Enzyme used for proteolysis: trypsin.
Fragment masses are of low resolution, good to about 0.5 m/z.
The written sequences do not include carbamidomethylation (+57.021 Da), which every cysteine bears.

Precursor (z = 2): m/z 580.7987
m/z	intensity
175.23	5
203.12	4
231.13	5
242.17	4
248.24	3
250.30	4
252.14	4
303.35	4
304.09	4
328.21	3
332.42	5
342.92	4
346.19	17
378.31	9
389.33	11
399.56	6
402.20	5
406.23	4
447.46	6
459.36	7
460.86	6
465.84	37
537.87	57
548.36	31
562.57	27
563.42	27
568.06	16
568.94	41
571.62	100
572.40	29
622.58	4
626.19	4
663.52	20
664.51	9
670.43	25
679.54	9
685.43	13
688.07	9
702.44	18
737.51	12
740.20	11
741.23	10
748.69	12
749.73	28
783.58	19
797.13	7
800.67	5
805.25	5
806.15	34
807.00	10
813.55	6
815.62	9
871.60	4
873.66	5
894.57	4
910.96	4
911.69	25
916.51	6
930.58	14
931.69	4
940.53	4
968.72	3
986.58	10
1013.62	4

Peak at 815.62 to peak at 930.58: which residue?
A gap of 114.96 fits aspartate (D), residue mass 115.03.

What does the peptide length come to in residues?
A total of 10 residues.

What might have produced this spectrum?
  TEDIQGKVDR (99%)

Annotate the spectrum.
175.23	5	y(1)
203.12	4	a(2)
231.13	5	b(2)
242.17	4	?
248.24	3	?
250.30	4	?
252.14	4	?
303.35	4	?
304.09	4	?
328.21	3	b(3)-H2O
332.42	5	?
342.92	4	?
346.19	17	b(3)
378.31	9	?
389.33	11	y(3)
399.56	6	?
402.20	5	?
406.23	4	?
447.46	6	?
459.36	7	b(4)
460.86	6	?
465.84	37	y(8) 2+
537.87	57	?
548.36	31	?
562.57	27	?
563.42	27	?
568.06	16	?
568.94	41	?
571.62	100	parent-H2O 2+
572.40	29	?
622.58	4	?
626.19	4	?
663.52	20	?
664.51	9	?
670.43	25	?
679.54	9	?
685.43	13	y(6)-NH3
688.07	9	?
702.44	18	y(6)
737.51	12	?
740.20	11	?
741.23	10	?
748.69	12	?
749.73	28	?
783.58	19	?
797.13	7	?
800.67	5	?
805.25	5	?
806.15	34	?
807.00	10	?
813.55	6	?
815.62	9	y(7)
871.60	4	b(8)
873.66	5	?
894.57	4	?
910.96	4	?
911.69	25	?
916.51	6	?
930.58	14	y(8)
931.69	4	y(8) M+1
940.53	4	?
968.72	3	?
986.58	10	b(9)
1013.62	4	?

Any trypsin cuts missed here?
The sequence shows 1: after K7.

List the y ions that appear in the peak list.
y1, y3, y6, y7 and y8.